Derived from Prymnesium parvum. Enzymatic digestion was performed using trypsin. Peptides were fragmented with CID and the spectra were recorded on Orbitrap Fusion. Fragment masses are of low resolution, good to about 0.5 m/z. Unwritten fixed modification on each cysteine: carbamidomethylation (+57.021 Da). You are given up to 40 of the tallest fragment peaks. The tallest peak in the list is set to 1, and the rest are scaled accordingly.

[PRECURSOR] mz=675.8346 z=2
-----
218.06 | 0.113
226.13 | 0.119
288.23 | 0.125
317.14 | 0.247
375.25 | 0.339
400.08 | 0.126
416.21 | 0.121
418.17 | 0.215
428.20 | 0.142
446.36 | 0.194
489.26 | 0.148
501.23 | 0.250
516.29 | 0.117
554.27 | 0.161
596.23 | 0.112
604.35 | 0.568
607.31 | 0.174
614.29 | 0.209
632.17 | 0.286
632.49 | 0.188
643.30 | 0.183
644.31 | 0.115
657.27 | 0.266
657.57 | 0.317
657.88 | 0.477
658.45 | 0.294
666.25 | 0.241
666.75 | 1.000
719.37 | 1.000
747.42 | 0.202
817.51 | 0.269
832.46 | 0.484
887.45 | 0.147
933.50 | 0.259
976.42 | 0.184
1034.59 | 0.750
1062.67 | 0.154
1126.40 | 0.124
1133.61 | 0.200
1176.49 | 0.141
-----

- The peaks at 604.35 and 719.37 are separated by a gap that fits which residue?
  Peak-to-peak difference 115.02; matches aspartate (D), residue mass 115.03.

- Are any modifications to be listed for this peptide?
  No, none to report.

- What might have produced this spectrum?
  GCVTTLDGTASLR
Estimated confidence: almost certain

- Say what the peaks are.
  218.06: b2, 288.23: y2, 317.14: b3, 375.25: y3, 400.08: b4-H2O, 418.17: b4, 428.20: y4-H2O, 446.36: y4, 501.23: b5-H2O, 604.35: y6, 614.29: b6-H2O, 632.17: b6, 666.75: parent-H2O^2+, 719.37: y7, 747.42: b7, 832.46: y8, 887.45: b9-H2O, 933.50: y9, 976.42: b10, 1034.59: y10, 1133.61: y11, 1176.49: b12

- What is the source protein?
  Uncharacterized protein (AB1Y20_015978, A0AB34K2K9), residues 467 to 479.